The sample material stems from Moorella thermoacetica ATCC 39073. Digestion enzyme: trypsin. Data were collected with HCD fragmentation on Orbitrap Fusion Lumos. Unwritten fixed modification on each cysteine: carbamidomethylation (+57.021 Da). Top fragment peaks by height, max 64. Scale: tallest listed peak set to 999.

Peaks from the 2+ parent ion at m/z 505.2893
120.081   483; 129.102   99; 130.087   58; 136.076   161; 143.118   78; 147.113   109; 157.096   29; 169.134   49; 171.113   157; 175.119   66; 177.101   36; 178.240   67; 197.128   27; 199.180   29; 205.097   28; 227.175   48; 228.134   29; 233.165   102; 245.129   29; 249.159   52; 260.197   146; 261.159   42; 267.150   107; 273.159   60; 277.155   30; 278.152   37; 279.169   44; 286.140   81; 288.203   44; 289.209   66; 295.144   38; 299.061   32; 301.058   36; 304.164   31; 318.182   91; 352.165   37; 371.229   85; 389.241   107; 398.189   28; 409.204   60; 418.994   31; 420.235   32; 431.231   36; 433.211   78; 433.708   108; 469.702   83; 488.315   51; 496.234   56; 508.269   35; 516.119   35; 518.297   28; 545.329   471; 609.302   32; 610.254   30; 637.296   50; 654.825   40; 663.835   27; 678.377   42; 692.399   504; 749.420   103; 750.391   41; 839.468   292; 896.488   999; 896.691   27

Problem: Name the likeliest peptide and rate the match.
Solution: IGFFGVELK [near certain]

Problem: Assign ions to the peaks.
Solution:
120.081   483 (immonium F); 129.102   99 (y1-H2O); 130.087   58 (y1-NH3); 136.076   161 (none); 143.118   78 (a2); 147.113   109 (y1); 157.096   29 (internal-GV); 169.134   49 (none); 171.113   157 (b2); 175.119   66 (none); 177.101   36 (internal-GF-CO); 178.240   67 (none); 197.128   27 (none); 199.180   29 (none); 205.097   28 (internal-GF); 227.175   48 (none); 228.134   29 (none); 233.165   102 (none); 245.129   29 (none); 249.159   52 (none); 260.197   146 (y2); 261.159   42 (none); 267.150   107 (internal-FF-CO); 273.159   60 (none); 277.155   30 (none); 278.152   37 (none); 279.169   44 (none); 286.140   81 (internal-GVE); 288.203   44 (none); 289.209   66 (none); 295.144   38 (internal-FF); 299.061   32 (none); 301.058   36 (none); 304.164   31 (internal-FGV); 318.182   91 (b3); 352.165   37 (internal-GFF); 371.229   85 (y3-H2O); 389.241   107 (y3); 398.189   28 (none); 409.204   60 (none); 418.994   31 (none); 420.235   32 (y7++); 431.231   36 (none); 433.211   78 (internal-FGVE); 433.708   108 (none); 469.702   83 (none); 488.315   51 (none); 496.234   56 (none); 508.269   35 (none); 516.119   35 (none); 518.297   28 (none); 545.329   471 (y5); 609.302   32 (none); 610.254   30 (none); 637.296   50 (none); 654.825   40 (none); 663.835   27 (none); 678.377   42 (none); 692.399   504 (y6); 749.420   103 (none); 750.391   41 (none); 839.468   292 (y7); 896.488   999 (y8); 896.691   27 (none)

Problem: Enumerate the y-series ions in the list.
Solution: y1, y2, y3, y5, y6, y7 and y8.

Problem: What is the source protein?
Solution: Uncharacterized protein (Moth_1668, Q2RHW9), residues 8 to 16.

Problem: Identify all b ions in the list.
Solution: b2 and b3.